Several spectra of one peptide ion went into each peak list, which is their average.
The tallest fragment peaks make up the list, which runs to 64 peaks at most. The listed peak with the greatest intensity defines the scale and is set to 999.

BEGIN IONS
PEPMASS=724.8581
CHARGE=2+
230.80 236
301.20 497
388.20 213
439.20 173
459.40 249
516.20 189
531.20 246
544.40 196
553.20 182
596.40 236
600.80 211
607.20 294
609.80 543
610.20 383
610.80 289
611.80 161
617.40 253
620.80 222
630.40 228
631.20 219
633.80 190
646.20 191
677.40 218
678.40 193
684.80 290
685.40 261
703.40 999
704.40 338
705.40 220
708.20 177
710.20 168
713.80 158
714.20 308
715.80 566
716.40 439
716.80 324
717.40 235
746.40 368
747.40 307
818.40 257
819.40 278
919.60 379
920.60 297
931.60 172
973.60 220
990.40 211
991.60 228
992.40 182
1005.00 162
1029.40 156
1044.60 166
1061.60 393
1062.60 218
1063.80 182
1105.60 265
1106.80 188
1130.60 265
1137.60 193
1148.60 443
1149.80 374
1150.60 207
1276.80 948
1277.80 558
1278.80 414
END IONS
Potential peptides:
- VMLGETDPFASKPG (confidence 0.99)
PTMs: none
Calculated monoisotopic mass: 1447.7017 Da
Assignments:
301.20  y3
388.20  y4
459.40  y5
609.80  y12^2+
685.40  y7-H2O
703.40  y7
704.40  y7 isotope
715.80  prec-H2O^2+
746.40  b7
818.40  y8
919.60  y9
990.40  b9
1061.60  b10
1062.60  b10 isotope
1105.60  y11
1130.60  b11-H2O
1148.60  b11
1276.80  b12
1277.80  b12 isotope

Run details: Species sampled: Danio rerio. Fragmented using CID. Fragments were measured at unit resolution, so match them within 0.5 m/z.